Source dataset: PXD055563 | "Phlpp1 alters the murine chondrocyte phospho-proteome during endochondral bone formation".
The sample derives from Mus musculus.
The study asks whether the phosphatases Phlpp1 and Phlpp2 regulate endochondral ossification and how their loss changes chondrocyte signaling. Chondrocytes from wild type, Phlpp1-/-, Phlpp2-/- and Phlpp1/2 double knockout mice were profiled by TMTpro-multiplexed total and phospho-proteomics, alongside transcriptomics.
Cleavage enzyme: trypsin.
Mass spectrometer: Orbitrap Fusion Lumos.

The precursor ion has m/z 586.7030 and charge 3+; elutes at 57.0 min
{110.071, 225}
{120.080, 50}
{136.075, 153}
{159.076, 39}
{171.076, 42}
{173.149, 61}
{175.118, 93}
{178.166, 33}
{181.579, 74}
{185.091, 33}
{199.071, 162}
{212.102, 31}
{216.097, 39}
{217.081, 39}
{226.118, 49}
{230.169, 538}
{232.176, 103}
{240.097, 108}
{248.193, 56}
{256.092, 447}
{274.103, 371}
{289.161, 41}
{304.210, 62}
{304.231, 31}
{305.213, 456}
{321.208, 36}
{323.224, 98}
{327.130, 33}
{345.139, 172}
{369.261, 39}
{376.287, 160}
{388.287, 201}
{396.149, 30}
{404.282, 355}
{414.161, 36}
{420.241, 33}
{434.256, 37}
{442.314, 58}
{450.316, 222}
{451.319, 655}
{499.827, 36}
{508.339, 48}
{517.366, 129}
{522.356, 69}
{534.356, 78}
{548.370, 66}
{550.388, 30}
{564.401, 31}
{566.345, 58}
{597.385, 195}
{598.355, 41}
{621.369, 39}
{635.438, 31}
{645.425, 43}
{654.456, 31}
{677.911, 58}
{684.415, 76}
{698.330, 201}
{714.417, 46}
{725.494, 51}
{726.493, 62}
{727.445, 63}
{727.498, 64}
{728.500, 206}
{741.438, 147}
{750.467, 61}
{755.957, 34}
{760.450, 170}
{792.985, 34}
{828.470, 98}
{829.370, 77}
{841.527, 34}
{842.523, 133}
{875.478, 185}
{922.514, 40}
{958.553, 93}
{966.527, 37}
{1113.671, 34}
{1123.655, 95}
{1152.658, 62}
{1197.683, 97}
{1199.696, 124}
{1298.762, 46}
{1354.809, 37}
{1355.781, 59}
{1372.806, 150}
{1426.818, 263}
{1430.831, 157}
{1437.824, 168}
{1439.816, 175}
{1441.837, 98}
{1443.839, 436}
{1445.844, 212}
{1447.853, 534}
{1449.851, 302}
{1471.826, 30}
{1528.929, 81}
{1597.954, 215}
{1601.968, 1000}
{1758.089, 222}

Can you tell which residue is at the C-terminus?
K, lysine.

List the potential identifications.
(tmtpro)-VLQDDK(tmtpro)K(tmtpro)
Chance of being right: 0.99
Other contenders: none in contention

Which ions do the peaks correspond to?
305.213 tag ion
376.287 a1+
404.282 b1+
442.314 y2++
451.319 y1+
499.827 y3++
517.366 b2+
621.369 y5++
645.425 b3+
677.911 y6++
760.450 b4+
875.478 b5+
1113.671 y4+
1354.809 y6+
1758.089 parent+

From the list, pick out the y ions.
y1, y2, y3, y4, y5 and y6.

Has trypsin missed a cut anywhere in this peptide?
Cleavage did not occur after K6; the total is 1.

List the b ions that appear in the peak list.
b1, b2, b3, b4 and b5.

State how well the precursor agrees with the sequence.
That is an error of +0.2 ppm, since the calculated m/z is 586.7029.